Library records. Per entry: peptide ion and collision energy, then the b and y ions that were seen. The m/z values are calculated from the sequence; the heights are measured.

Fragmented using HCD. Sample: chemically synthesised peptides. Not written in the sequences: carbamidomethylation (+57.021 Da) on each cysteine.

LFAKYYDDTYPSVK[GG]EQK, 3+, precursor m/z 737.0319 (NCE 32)
147.113 7 y1
261.160 12 b2
275.171 5 y2
332.197 3 b3
404.214 5 y3
460.292 3 b4
465.256 51 y7++
546.788 3 y8++
559.264 3 b9++
623.355 7 b5
646.352 18 y4
745.420 9 y5
786.419 4 b6
832.452 30 y6
901.445 5 b7
929.505 100 y7
974.968 2 y15++
1016.472 10 b8
1092.568 4 y8
1117.520 17 b9
1280.583 5 b10

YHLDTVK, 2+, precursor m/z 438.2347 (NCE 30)
147.113 42 y1
246.181 9 y2
301.130 76 b2
347.229 18 y3
356.703 100 y6++
414.214 12 b3
462.256 13 y4
529.241 11 b4
575.340 66 y5
630.288 13 b5
712.399 15 y6
729.357 5 b6

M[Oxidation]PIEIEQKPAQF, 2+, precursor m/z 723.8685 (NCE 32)
166.086 11 y1
245.095 49 b2
294.145 26 y2
358.180 74 b3
365.182 7 y3
462.235 100 y4
480.761 1 y8++
487.222 43 b4
541.781 1 b9++
577.300 2 b10++
590.330 42 y5
600.306 19 b5
641.329 5 b11++
650.351 10 y11++
718.388 22 y6
729.349 12 b6
847.431 43 y7
857.407 11 b7
960.515 37 y8
985.502 2 b8
1089.557 47 y9
1202.642 13 y10
1299.694 7 y11

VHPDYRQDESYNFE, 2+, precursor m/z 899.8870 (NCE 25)
237.135 100 b2
295.129 6 y2
409.172 3 y3
449.214 4 b4
572.235 1 y4
614.273 1 b10++
695.805 3 b11++
752.826 19 b12++
781.823 19 y12++
826.360 17 b13++
850.353 18 y13++
1011.464 4 b8
1140.507 2 b9
1187.496 1 y9
1227.539 1 b10
1350.560 10 y10
1390.602 3 b11
1465.587 1 y11
1504.645 2 b12
1562.639 57 y12

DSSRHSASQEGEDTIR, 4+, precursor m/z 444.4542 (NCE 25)
175.119 15 y1
195.129 2 y3++
252.642 5 y4++
288.203 19 y2
319.478 2 b9+++
335.649 3 b6++
345.674 2 y6++
362.492 6 b10+++
371.167 8 b7++
381.499 2 b11+++
389.251 36 y3
414.683 20 b8++
446.199 2 b4
478.713 84 b9++
504.278 100 y4
534.233 4 b15+++
543.234 52 b10++
571.745 59 b11++
583.258 3 b5
633.320 25 y5
636.266 12 b12++
670.290 3 b6
690.342 23 y6
693.779 5 b13++
741.327 8 b7
819.384 1 y7
828.359 4 b8

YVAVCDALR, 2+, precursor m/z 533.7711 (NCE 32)
175.119 9 y1
263.139 30 b2
288.203 1 y2
317.652 3 y5++
334.176 13 b3
359.240 11 y3
367.187 2 y6++
474.267 5 y4
634.298 32 y5
733.366 21 y6
804.403 100 y7
903.472 6 y8

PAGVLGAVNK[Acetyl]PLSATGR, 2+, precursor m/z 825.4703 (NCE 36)
169.097 27 b2
175.119 6 y1
226.119 81 b3
232.140 4 y2
325.187 56 b4
333.188 6 y3
404.225 6 y4
438.271 8 b5
491.257 9 y5
495.293 6 b6
566.330 10 b7
604.341 4 y6
665.398 4 b8
701.394 61 y7
871.500 19 y8
949.547 2 b10
985.543 45 y9
1084.611 35 y10
1155.648 23 y11
1212.670 100 y12
1325.754 62 y13
1424.822 4 y14
1481.844 12 y15
1552.881 5 y16

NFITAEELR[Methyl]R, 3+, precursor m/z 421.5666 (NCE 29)
175.119 8 y1
229.664 7 y3++
262.119 7 b2
294.185 5 y4++
358.706 5 y5++
375.203 2 b3
394.225 18 y6++
444.749 100 y7++
458.320 1 y3
501.291 78 y8++
574.825 12 y9++
587.362 1 y4
716.405 1 y5
787.442 1 y6
888.490 1 y7

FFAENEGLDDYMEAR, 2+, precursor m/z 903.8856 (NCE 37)
175.119 35 y1
246.156 54 y2
295.144 82 b2
366.181 23 b3
375.199 12 y3
495.224 3 b4
506.239 17 y4
609.267 2 b5
669.302 93 y5
784.329 68 y6
899.356 56 y7
1012.440 18 y8
1069.462 100 y9
1198.505 31 y10
1312.547 31 y11
1441.590 12 y12
1512.627 17 y13

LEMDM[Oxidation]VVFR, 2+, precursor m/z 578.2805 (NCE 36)
175.119 39 y1
243.134 100 b2
322.187 47 y2
421.256 55 y3
489.201 2 b4
520.324 39 y4
667.360 39 y5
782.387 57 y6
913.427 73 y7
1042.470 27 y8

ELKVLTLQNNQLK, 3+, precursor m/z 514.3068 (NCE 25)
147.113 15 y1
243.134 3 b2
260.197 9 y2
308.674 4 y5++
342.718 2 b6++
371.229 4 b3
372.704 21 y6++
388.255 4 y3
399.260 1 b7++
429.246 16 y7++
463.289 1 b8++
470.297 4 b4
479.769 4 y8++
502.298 27 y4
577.332 1 b10++
583.381 8 b5
616.341 100 y5
649.893 14 y11++
684.429 24 b6
706.435 2 y12++
744.400 74 y6
797.513 7 b7
857.484 10 y7
958.532 2 y8

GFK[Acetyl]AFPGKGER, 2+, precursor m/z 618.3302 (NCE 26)
175.119 7 y1
205.097 5 b2
361.183 8 y3
375.203 58 b3
395.714 4 y7++
431.233 4 y8++
446.240 32 b4
516.285 60 y9++
546.299 8 y5
589.819 11 y10++
593.308 15 b5
643.352 100 y6
690.361 2 b6
790.421 54 y7
861.458 78 y8
1031.563 15 y9
1061.542 3 b10

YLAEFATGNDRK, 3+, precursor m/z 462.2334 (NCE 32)
277.155 30 b2
295.156 6 y5++
303.214 33 y2
345.680 27 y6++
348.192 3 b3
381.199 21 y7++
418.241 6 y3
454.733 58 y8++
519.254 18 y9++
532.284 12 y4
554.773 52 y10++
589.305 76 y5
611.315 12 y11++
690.353 100 y6
761.390 76 y7
908.458 45 y8
1037.501 6 y9

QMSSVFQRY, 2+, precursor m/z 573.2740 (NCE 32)
182.081 7 y1
260.106 6 b2
307.158 2 y4++
338.182 15 y2
347.138 2 b3
466.241 19 y3
482.737 13 b8++
613.309 79 y4
712.378 26 y5
799.410 30 y6
886.442 100 y7
1017.482 12 y8